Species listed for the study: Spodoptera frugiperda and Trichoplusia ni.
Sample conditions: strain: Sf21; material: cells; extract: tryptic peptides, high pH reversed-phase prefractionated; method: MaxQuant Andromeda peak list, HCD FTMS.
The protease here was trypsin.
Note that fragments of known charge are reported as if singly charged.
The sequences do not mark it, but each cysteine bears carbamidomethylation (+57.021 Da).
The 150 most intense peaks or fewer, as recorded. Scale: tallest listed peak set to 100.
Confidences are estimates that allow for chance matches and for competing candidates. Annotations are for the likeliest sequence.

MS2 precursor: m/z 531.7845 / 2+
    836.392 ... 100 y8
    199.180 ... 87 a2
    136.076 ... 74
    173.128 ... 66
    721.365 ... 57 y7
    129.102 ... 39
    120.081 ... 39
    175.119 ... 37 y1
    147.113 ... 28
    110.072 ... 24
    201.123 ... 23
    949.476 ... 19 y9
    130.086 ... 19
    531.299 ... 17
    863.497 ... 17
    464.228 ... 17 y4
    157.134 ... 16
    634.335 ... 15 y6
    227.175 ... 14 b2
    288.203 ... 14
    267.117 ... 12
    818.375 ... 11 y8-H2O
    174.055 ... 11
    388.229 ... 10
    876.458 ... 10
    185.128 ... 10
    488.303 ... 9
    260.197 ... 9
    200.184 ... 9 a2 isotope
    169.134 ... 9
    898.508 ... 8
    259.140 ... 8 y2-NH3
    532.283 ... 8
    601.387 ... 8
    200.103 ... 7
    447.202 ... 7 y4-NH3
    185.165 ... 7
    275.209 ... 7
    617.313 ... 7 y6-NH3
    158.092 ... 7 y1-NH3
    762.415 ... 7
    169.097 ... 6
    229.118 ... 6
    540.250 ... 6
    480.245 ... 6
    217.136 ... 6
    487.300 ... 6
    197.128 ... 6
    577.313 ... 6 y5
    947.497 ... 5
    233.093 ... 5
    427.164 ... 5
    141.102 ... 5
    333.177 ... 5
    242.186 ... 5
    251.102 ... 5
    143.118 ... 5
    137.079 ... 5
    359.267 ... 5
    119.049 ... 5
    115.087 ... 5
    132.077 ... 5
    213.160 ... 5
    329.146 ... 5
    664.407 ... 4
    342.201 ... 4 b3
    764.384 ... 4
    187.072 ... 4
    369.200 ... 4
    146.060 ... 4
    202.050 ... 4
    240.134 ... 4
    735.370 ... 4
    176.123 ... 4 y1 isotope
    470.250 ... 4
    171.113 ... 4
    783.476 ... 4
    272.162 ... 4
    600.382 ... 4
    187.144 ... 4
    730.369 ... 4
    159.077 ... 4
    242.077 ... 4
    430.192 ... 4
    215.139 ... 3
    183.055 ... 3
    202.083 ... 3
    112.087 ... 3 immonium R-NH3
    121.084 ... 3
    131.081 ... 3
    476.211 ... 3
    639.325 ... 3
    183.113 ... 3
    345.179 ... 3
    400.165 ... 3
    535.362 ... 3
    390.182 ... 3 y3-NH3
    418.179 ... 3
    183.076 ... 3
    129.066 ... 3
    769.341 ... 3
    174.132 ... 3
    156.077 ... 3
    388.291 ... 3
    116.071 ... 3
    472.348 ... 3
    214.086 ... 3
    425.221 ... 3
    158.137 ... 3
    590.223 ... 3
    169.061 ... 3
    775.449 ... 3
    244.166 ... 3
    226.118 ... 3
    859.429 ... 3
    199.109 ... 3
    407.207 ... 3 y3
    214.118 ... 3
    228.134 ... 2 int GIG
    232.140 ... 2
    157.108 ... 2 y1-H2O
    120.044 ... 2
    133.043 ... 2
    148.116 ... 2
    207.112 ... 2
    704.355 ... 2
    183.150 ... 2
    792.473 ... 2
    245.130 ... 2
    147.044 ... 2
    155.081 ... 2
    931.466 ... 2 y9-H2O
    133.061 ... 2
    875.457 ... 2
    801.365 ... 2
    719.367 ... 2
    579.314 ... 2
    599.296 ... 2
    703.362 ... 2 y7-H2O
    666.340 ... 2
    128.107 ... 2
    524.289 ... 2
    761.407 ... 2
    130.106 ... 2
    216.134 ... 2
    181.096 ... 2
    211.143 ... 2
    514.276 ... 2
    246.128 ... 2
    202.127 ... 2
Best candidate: IIDSGIGMTR (confidence 99%)
Precursor mass error: +0.5 ppm
Share of listed intensity explained: 34%
Backbone bonds with an ion: 8 of 9
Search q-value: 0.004
Order not fixed by the main ion series: M8-T9